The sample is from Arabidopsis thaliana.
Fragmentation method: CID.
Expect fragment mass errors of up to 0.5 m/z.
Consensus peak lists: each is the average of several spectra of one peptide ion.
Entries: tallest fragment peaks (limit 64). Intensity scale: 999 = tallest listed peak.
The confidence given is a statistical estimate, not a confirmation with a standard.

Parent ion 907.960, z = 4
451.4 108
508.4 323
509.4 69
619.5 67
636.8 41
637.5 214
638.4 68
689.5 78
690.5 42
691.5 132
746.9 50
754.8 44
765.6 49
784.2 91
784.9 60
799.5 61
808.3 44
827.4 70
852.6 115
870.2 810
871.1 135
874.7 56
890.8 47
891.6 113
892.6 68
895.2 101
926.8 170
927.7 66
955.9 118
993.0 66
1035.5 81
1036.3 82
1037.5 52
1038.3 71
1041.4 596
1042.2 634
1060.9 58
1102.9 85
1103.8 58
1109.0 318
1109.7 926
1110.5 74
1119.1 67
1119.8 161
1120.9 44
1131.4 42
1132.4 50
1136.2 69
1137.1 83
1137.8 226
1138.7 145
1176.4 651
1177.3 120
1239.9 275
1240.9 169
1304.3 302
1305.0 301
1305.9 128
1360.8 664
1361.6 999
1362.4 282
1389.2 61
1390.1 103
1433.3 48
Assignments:
- y1, 451.4
- y2, 508.4
- y2 isotope, 509.4
- y3-H2O, 619.5
- y3, 637.5
- y3 isotope, 638.4
- y4, 765.6
- y5, 852.6
- y6-H2O, 891.6
- b19^2+, 1119.1
- y18^2+, 1132.4
- b21^2+, 1239.9
- b22^2+, 1304.3
- b23^2+, 1360.8
- b24^2+, 1389.2
Interpretation: (+304.21)-QAITAAGTGC(+57.02)MAALDAEHYLQEIGSQEGK(+304.21)
Match probability: 99%
Next best: none close
PTMs: an iTRAQ 8-plex tag on the N-terminus, carbamidomethylation on C10 and an iTRAQ 8-plex tag on K29 | Share of listed intensity explained: 22% | Taxon: Arabidopsis thaliana | Order not fixed by the main ion series: Q1-M11, A12-Y19, L20-Q21